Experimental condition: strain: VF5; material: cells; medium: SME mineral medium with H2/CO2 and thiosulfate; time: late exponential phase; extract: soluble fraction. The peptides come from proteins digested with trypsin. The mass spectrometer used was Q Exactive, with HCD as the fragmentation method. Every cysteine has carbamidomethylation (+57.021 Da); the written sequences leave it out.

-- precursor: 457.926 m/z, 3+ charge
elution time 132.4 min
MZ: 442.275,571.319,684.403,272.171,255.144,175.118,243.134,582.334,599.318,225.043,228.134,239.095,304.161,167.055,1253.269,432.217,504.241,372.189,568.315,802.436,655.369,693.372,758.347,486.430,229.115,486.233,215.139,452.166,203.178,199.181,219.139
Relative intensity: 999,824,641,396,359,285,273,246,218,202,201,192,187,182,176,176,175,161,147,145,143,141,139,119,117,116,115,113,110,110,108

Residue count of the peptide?
12 residues long.

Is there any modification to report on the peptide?
No, there is none to report.

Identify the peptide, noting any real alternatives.
EFINLALEGLPR [99%]

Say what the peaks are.
  442.28 y4
  571.32 y5
  684.40 y6
  272.17 y2
  255.14 y2-NH3
  175.12 y1
  243.13 int. LE
  599.32 b5-H2O
  228.13 int. IN
  504.24 b4
  372.19 b3-H2O
  486.23 b4-H2O
  215.14 int. LE-CO

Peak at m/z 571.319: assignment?
The annotation at m/z 571.319 is y5, which stands for the last 5 residues (EGLPR), charge 1+.